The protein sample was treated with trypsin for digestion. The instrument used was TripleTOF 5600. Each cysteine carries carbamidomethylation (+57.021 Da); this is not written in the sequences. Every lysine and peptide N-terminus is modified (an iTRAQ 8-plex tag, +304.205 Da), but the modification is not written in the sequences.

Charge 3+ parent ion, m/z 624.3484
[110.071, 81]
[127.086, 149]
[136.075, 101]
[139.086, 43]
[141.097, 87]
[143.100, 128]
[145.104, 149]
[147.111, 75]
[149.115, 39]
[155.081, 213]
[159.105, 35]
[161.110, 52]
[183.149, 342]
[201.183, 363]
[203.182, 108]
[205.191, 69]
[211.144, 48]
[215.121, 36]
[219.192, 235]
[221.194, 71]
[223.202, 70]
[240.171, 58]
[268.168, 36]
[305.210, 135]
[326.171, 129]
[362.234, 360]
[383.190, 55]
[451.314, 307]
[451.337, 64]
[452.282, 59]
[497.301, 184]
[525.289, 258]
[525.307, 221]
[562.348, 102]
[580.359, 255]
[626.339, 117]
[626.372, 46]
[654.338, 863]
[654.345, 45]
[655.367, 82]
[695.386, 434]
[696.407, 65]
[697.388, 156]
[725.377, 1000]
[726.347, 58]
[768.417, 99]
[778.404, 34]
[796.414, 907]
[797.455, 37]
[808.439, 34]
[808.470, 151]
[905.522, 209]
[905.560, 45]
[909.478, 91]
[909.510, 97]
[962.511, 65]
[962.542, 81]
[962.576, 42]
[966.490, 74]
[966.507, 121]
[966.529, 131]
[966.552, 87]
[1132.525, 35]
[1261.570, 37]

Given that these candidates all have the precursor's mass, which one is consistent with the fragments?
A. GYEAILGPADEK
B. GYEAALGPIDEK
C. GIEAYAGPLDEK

Which one? B, GYEAALGPIDEK. Matching the b and y ions to the spectrum gives 7 for A, 12 for B and 9 for C.

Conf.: 0.99
Marked peaks: 725.377 b4; 796.414 b5; 654.338 b3; 695.386 y3; 362.234 b1; 183.149 internal PI-28; 451.314 y1; 525.289 b2; 580.359 y2; 155.081 internal GP; 905.522 y5; 497.301 a2; 808.470 y4; 127.086 internal GP-28; 305.210 intact tag; 966.529 b7; 326.171 internal PID; 626.339 a3; 562.348 y2-18; 136.075 imm. Y; 768.417 a5; 962.542 y6; 383.190 internal GPID; 211.144 internal PI; 268.168 internal LGP; 778.404 b5-18